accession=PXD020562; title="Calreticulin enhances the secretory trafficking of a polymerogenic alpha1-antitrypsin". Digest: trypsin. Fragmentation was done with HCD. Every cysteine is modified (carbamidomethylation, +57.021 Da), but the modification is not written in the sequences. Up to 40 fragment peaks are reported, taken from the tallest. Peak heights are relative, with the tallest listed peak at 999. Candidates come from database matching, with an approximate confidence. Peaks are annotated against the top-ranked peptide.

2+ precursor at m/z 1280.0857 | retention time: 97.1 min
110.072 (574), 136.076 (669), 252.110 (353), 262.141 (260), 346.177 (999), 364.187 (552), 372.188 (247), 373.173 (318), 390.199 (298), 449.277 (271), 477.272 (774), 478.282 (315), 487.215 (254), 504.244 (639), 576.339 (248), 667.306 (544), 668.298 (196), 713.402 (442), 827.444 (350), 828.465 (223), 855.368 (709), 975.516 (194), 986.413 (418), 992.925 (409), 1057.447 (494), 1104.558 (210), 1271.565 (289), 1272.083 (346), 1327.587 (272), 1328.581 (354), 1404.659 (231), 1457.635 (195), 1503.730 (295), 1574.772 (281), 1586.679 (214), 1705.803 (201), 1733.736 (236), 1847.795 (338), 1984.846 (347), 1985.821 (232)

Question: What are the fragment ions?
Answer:
b3-H2O	346.177
b4	477.272
y7	855.368
Imm-Y	136.076
y4	504.244
Imm-H	110.072
b3	364.187
y5	667.306
y9	1057.447
b6	713.402
y8	986.413
y13 13C	1328.581
internal HN	252.110
b7	827.444
y3-NH3	373.173
y3	390.199
prec-NH3(2+)	1271.565
y13	1327.587
a4	449.277
y2	262.141
y4-NH3	487.215
b5	576.339
y3-H2O	372.188

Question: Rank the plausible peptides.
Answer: VTYLVHNFEEGGGVAMGMYNQDK
Assignment confidence: very strong

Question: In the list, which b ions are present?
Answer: b3, b4, b5, b6 and b7.

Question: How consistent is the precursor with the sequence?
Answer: Calc. m/z 1280.0858, error -0.1 ppm.